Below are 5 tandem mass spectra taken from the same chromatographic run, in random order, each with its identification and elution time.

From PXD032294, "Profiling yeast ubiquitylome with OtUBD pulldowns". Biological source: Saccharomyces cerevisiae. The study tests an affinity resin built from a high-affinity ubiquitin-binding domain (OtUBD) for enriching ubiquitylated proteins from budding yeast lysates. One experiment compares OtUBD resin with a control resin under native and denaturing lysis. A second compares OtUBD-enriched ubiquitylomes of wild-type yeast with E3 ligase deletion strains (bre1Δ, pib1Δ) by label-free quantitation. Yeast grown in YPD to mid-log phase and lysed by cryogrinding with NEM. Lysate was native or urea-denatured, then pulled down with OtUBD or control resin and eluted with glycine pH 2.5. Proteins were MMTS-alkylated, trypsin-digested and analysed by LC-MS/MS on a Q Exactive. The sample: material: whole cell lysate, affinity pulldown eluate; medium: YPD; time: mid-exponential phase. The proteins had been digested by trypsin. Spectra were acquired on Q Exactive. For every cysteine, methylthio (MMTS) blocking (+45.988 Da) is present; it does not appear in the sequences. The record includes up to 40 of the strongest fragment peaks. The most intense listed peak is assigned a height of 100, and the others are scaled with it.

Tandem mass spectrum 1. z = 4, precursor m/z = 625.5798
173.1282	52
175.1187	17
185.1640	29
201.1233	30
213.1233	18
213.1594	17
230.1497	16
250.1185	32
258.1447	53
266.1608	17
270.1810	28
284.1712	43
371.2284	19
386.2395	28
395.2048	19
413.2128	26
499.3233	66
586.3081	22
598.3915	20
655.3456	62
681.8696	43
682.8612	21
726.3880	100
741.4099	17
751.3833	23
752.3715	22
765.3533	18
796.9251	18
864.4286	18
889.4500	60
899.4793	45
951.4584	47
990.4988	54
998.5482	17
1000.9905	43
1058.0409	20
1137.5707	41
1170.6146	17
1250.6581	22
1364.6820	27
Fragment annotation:
284.17 → y2
413.21 → y3
655.35 → y4
726.39 → y5
889.45 → y6
990.50 → y7
1137.57 → y8
1250.66 → y9
1364.68 → y10
751.38 → y11²⁺
951.46 → y15²⁺
1000.99 → y16²⁺
230.15 → b2
386.24 → b4
499.32 → b5
598.39 → b6
899.48 → b9
998.55 → b10
681.87 → b13²⁺
266.16 → y2-H2O
395.20 → y3-H2O
213.12 → b2-NH3
796.93 → b15-H2O²⁺
185.16 → VI-CO internal
213.16 → VI internal
258.14 → TGV internal
270.18 → GVI internal
371.23 → TGVI internal
Putative IDs:
1. KTGVIVGEDVHNLFTYAK(+114.04)EHK: 0.90
Retention time: 107.0 min

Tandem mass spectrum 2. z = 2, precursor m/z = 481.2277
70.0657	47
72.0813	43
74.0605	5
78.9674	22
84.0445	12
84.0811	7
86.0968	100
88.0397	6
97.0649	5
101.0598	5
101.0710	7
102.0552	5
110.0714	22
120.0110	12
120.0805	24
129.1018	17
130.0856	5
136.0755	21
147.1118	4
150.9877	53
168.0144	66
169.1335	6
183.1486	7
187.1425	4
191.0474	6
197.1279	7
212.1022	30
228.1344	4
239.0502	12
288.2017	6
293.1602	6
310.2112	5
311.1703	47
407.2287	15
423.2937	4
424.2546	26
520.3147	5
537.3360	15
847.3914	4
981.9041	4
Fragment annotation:
168.01 → y1
239.05 → y2
212.10 → b2
311.17 → b3
424.25 → b4
537.34 → b5
293.16 → b3-H2O
407.23 → b4-NH3
520.31 → b5-NH3
169.13 → PV-CO internal
197.13 → PV internal
310.21 → PVI internal
423.29 → PVIL internal
70.07 → P immonium
72.08 → V immonium
86.10 → L/I immonium
88.04 → D immonium
Putative IDs:
1. NPVILADAC: 0.99
Retention time: 126.4 min

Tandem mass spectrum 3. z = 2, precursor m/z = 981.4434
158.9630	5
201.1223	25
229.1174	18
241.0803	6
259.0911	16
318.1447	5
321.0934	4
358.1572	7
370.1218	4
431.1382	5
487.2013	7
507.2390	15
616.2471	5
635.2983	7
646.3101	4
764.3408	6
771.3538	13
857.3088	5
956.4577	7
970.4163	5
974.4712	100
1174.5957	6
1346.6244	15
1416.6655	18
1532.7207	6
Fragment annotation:
507.24 → y5
635.30 → y6
764.34 → y7
974.47 → y9
1174.60 → y11
1346.62 → y13
229.12 → b2
358.16 → b3
487.20 → b4
616.25 → b5
956.46 → y9-H2O
857.31 → b8-H2O
201.12 → a2
241.08 → EE-H2O internal
259.09 → EE internal
431.14 → EEGD internal
Putative IDs:
1. DIEEEGDSIPLEQSTN(+0.98)GK: 0.85
2. another sequence or form: 0.15
Retention time: 86.5 min

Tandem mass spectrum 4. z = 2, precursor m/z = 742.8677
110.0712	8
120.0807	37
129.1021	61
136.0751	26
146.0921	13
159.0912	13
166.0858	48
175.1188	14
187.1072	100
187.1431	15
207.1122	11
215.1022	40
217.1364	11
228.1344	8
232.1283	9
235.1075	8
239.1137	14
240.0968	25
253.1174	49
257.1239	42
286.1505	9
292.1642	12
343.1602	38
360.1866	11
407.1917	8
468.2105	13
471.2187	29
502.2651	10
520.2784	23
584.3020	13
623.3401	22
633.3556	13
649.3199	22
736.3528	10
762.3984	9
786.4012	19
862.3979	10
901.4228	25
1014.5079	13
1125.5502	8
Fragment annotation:
166.09 → y1
253.12 → y2
623.34 → y5
786.40 → y6
901.42 → y7
1014.51 → y8
215.10 → b2
343.16 → b3
471.22 → b4
584.30 → b5
862.40 → b7
235.11 → y2-H2O
1125.55 → y9-NH3
187.11 → a2
228.13 → VQ internal
257.12 → QQ internal
292.16 → YK internal
407.19 → DYK internal
520.28 → IDYK internal
120.08 → F immonium
136.08 → Y immonium
Putative IDs:
1. DVQQIDYKLESF: 0.99
Retention time: 120.6 min

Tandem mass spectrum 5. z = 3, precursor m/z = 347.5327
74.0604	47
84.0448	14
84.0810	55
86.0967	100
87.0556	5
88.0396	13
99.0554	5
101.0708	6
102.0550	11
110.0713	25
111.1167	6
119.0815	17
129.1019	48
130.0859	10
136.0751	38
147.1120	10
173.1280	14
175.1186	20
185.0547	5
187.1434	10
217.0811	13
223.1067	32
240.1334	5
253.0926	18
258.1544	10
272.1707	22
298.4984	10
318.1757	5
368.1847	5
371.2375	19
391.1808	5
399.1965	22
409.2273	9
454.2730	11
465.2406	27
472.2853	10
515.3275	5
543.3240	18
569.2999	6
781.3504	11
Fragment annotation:
147.11 → y1
74.06 → y1²⁺
399.20 → y3
569.30 → y5
258.15 → b2
371.24 → b3
472.29 → b4
543.32 → b5
129.10 → y1-H2O
130.09 → y1-NH3
454.27 → b4-H2O
515.33 → a5
253.09 → HD internal
84.08 → K-NH3 immonium
86.10 → L/I immonium
88.04 → D immonium
110.07 → H immonium
Putative IDs:
1. RTLTAVHDK: 0.99
Retention time: 23.0 min